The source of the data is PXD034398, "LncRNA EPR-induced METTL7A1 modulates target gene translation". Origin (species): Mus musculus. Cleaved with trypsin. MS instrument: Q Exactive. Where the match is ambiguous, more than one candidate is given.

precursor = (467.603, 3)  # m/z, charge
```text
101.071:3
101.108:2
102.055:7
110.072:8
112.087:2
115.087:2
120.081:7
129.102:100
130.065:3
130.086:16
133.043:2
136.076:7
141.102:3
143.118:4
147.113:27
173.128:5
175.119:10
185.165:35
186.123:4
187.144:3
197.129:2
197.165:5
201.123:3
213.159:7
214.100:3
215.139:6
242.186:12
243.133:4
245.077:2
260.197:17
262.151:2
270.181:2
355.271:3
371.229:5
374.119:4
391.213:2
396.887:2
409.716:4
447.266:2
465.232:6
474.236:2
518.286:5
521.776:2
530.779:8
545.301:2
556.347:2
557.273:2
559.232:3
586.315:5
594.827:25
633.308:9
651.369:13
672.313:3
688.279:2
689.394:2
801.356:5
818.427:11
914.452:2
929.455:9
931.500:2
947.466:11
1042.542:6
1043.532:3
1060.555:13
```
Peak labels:
y1	147.11
y2	260.20
y4	518.29
y5	633.31
y7	818.43
y7(2+)	409.72
y8	947.47
y8(2+)	474.24
y9	1060.56
y9(2+)	530.78
y10(2+)	594.83
y10(3+)	396.89
y11(2+)	651.37
b2	213.16
y1-H2O	129.10
y1-NH3	130.09
y2-H2O	242.19
y3-H2O	371.23
y8-H2O	929.46
y8-H2O(2+)	465.23
y9-H2O	1042.54
y9-NH3	1043.53
y9-H2O(2+)	521.78
y10-NH3(2+)	586.32
a2	185.17
internal GK	186.12
internal IE-CO	215.14
internal IE	243.13
internal DE	245.08
internal LKI	355.27
internal DEE	374.12
K immonium	101.11
E immonium	102.06
Likeliest peptide: VLKIEGKDEEIK (confident)
Matched intensity: 78%; Cleavages seen: 9 of 11; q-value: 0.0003; Order not fixed by the main ion series: G6-K7